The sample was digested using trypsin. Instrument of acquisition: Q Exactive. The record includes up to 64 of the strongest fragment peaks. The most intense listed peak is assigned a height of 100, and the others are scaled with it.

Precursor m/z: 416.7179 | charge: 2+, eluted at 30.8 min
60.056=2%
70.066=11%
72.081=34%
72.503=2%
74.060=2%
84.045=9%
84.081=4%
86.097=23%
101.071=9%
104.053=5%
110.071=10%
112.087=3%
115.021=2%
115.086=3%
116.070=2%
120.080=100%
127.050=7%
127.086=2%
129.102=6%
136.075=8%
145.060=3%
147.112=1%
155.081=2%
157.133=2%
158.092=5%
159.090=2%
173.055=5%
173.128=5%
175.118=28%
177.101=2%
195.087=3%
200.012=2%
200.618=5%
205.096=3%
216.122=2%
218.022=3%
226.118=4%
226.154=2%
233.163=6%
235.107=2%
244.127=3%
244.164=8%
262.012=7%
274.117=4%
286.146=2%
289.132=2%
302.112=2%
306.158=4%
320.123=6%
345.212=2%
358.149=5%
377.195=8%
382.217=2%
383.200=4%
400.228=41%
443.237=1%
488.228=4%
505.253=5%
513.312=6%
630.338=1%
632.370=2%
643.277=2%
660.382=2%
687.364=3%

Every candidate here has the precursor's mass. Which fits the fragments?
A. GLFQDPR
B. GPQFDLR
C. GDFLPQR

The answer is C, GDFLPQR.

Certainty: highly likely, 95%
Peak assignments:
70.066 Imm-P
84.045 Imm-Q-NH3
86.097 Imm-L/I
101.071 Imm-Q
112.087 Imm-R-NH3
120.080 Imm-F
145.060 a2
158.092 y1-NH3
173.055 b2
175.118 y1
226.118 PQ internal
302.112 b3-H2O
320.123 b3
382.217 y3-H2O
383.200 y3-NH3
400.228 y3
513.312 y4
660.382 y5